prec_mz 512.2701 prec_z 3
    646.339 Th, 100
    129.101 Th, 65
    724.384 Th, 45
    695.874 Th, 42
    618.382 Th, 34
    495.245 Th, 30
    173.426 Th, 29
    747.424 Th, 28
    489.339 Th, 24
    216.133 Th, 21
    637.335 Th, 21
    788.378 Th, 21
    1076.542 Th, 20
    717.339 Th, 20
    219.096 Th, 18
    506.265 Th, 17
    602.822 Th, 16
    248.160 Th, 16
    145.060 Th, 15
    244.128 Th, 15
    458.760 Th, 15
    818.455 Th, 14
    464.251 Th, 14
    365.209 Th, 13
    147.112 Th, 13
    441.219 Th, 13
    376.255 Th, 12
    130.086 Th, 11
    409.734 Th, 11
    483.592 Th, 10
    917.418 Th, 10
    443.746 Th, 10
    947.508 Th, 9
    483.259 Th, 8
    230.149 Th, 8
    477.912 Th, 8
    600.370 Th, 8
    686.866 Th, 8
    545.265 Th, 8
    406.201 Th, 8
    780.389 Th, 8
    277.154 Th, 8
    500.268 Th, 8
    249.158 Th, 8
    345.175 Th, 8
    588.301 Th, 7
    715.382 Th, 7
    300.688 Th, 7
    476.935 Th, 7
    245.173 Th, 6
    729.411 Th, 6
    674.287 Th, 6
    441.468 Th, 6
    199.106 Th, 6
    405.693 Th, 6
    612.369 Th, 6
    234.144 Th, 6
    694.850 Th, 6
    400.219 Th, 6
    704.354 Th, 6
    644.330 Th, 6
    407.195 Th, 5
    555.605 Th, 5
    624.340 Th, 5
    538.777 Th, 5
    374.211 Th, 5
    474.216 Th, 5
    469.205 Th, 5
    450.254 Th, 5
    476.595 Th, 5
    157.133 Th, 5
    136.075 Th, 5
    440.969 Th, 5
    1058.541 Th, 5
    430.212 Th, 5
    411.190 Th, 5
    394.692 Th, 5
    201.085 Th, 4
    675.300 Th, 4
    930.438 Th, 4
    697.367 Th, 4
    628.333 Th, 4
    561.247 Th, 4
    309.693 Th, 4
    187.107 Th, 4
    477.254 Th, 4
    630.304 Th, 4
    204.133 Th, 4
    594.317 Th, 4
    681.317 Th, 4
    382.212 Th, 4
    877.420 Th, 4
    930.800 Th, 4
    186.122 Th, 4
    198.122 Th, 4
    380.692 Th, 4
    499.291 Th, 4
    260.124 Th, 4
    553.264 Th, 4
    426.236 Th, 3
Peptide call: SGVSKEEAEELKTK (secure)
Formula: C64H111N17O26
Backbone bonds with an ion: 13 of 13
Protein's organism: [Clostridium] asparagiforme
Peaks accounted for: [(129.10, "y1-H2O"), (130.09, "y1-NH3"), (145.06, "b2"), (147.11, "y1"), (187.11, "internal-VS"), (201.09, "internal-EA"), (216.13, "a3"), (230.15, "y2-H2O"), (244.13, "b3"), (245.17, "y4^2+"), (248.16, "y2"), (300.69, "y5-H2O^2+"), (309.69, "y5^2+"), (345.18, "internal-SKE"), (365.21, "y6-H2O^2+"), (374.21, "y6^2+"), (376.26, "y3"), (394.69, "b8^2+"), (409.73, "y7^2+"), (464.25, "y12^3+"), (474.22, "internal-SKEE"), (483.26, "y13^3+"), (483.59, "y13^3+ isotope"), (489.34, "y4"), (500.27, "internal-EELK"), (506.27, "precursor-H2O^3+"), (538.78, "y9^2+"), (588.30, "b6"), (600.37, "y5-H2O"), (602.82, "y10^2+"), (618.38, "y5"), (637.34, "y11-H2O^2+"), (644.33, "b12^2+"), (646.34, "y11^2+"), (686.87, "y12-H2O^2+"), (694.85, "b13^2+"), (695.87, "y12^2+"), (715.38, "y13-H2O^2+"), (717.34, "b7"), (724.38, "y13^2+"), (729.41, "y6-H2O"), (747.42, "y6"), (788.38, "b8"), (818.46, "y7"), (917.42, "b9"), (947.51, "y8"), (1058.54, "y9-H2O"), (1076.54, "y9")]

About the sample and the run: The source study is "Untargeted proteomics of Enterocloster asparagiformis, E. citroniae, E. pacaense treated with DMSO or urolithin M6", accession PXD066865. The sample: material: cell lysate; treatment: vehicle (DMSO); time: 4 h. Digested with trypsin. The instrument was Orbitrap Fusion.